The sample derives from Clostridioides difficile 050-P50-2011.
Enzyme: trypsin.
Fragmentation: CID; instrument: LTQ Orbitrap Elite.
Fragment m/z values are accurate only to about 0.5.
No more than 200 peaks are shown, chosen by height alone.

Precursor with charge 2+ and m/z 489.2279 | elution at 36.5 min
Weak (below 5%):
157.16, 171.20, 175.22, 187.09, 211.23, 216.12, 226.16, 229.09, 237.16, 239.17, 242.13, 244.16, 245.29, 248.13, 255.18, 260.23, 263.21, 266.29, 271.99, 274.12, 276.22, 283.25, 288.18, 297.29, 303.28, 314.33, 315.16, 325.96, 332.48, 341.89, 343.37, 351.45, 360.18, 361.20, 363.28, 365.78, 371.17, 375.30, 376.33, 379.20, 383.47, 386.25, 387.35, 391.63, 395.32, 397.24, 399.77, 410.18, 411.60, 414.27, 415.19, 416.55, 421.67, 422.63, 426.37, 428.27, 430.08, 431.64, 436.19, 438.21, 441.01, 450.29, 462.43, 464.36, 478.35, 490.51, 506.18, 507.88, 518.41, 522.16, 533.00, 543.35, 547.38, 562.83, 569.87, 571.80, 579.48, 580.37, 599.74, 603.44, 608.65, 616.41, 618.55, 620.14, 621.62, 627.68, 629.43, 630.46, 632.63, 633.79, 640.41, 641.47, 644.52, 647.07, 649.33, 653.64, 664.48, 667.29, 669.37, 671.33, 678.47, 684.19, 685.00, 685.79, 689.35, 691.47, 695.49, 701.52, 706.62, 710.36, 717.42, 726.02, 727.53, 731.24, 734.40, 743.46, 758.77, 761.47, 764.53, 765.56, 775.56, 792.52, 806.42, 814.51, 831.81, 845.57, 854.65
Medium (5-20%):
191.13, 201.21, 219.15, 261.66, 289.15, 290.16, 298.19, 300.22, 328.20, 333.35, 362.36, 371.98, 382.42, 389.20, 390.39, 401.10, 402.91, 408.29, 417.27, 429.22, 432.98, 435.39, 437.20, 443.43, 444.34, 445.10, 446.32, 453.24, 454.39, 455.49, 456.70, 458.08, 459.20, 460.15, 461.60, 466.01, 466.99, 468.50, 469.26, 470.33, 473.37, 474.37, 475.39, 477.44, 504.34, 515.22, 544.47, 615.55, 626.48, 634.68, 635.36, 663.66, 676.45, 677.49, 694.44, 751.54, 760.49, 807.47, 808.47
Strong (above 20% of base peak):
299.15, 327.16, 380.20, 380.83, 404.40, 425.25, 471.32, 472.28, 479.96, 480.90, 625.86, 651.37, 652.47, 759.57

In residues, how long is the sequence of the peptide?
Peptide length = 7 residues.

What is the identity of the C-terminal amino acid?
R (arginine).

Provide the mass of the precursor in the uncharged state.
(m/z − 1.00728) × 2 = 976.441 Da.

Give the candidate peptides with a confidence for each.
YYFNTNR
Confidence in the match: probable, 85%

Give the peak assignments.
175.22 y(1), 299.15 a(2), 327.16 b(2), 390.39 y(3), 446.32 a(3), 474.37 b(3), 475.39 b(3) 13C, 479.96 parent-H2O²⁺, 504.34 y(4), 651.37 y(5), 652.47 y(5) 13C, 689.35 b(5)

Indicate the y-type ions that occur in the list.
y1, y3, y4 and y5.

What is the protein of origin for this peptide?
Protein DltD (dltD, A0A9P3YS50), residues 84 to 90.